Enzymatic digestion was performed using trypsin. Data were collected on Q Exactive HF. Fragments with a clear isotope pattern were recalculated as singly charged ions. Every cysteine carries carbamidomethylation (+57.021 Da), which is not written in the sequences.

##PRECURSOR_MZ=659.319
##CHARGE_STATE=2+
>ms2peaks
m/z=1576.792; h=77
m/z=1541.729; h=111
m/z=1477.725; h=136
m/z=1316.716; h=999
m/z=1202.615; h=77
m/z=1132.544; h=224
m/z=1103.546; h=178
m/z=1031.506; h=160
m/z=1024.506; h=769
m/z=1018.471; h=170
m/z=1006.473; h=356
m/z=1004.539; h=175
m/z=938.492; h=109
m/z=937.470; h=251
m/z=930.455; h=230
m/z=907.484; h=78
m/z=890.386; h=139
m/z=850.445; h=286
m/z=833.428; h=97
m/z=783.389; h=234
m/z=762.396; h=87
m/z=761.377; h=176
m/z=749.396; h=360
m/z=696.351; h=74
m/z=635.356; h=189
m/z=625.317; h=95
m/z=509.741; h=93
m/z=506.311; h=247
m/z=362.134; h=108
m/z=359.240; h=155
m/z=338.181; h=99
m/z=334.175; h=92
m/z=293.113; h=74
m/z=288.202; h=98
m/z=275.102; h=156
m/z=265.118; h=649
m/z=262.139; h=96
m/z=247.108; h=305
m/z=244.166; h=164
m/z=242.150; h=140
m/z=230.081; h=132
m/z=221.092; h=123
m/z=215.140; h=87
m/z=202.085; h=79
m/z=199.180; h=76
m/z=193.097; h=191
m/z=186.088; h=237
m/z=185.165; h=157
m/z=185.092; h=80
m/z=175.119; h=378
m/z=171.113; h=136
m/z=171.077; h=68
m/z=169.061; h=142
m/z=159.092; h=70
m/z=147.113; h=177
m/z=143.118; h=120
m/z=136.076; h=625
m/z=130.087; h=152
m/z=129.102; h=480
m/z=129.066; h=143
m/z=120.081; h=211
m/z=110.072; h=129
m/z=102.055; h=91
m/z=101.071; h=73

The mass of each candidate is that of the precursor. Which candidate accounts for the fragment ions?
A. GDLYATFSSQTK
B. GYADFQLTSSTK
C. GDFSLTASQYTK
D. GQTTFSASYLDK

D, sequence GQTTFSASYLDK. The b and y ions that match come to 1 for A, 2 for B, 1 for C and 9 for D.

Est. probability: 99%
Peaks accounted for:
| m/z | ion |
|---|---|
| 101.071 | imm(Q) |
| 120.081 | imm(F) |
| 129.102 | y1-H2O |
| 130.087 | y1-NH3 |
| 136.076 | imm(Y) |
| 147.113 | y1 |
| 169.061 | b2-NH3 |
| 186.088 | b2 |
| 262.139 | y2 |
| 625.317 | y5 |
| 696.351 | y6 |
| 783.389 | y7 |
| 930.455 | y8 |
| 1031.506 | y9 |
| 1132.544 | y10 |